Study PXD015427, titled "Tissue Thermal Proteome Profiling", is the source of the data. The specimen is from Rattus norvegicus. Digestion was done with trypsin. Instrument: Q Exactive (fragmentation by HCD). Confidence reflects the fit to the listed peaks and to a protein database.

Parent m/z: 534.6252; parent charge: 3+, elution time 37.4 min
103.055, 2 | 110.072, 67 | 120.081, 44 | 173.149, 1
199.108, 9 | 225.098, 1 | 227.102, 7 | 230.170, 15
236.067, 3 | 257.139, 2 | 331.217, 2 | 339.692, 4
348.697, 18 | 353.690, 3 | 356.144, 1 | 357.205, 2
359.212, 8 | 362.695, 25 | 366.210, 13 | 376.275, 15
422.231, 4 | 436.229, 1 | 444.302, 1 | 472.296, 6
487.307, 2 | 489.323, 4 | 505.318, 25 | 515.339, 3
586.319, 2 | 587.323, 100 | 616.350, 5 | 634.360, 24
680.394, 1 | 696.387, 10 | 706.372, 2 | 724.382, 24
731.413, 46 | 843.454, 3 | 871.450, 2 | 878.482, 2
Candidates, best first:
  (tmt)-ELDHFPEEK(tmt): 99%
PTMs: a TMT 6/10/11-plex tag on the N-terminus and a TMT 6/10/11-plex tag on K9
Chemical formula: C67[13C]8H114N14[15N]2O22
Share of listed intensity explained: 91%
Backbone bonds with an ion: 8 of 8
Interpreted peaks:
103.055, 2 ? | 110.072, 67 immonium H | 120.081, 44 immonium F | 173.149, 1 ?
199.108, 9 PE-CO internal | 225.098, 1 ? | 227.102, 7 PE internal | 230.170, 15 cleaved tag
236.067, 3 ? | 257.139, 2 ? | 331.217, 2 a(1) | 339.692, 4 ?
348.697, 18 ? | 353.690, 3 b(4)-H2O++ | 356.144, 1 PEE internal | 357.205, 2 y(4)-H2O++
359.212, 8 b(1) | 362.695, 25 b(4)++ | 366.210, 13 y(4)++ | 376.275, 15 y(1)
422.231, 4 ? | 436.229, 1 b(5)++ | 444.302, 1 a(2) | 472.296, 6 b(2)
487.307, 2 y(2)-H2O | 489.323, 4 ? | 505.318, 25 y(2) | 515.339, 3 ?
586.319, 2 ? | 587.323, 100 b(3) | 616.350, 5 y(3)-H2O | 634.360, 24 y(3)
680.394, 1 ? | 696.387, 10 a(4) | 706.372, 2 b(4)-H2O | 724.382, 24 b(4)
731.413, 46 y(4) | 843.454, 3 a(5) | 871.450, 2 b(5) | 878.482, 2 y(5)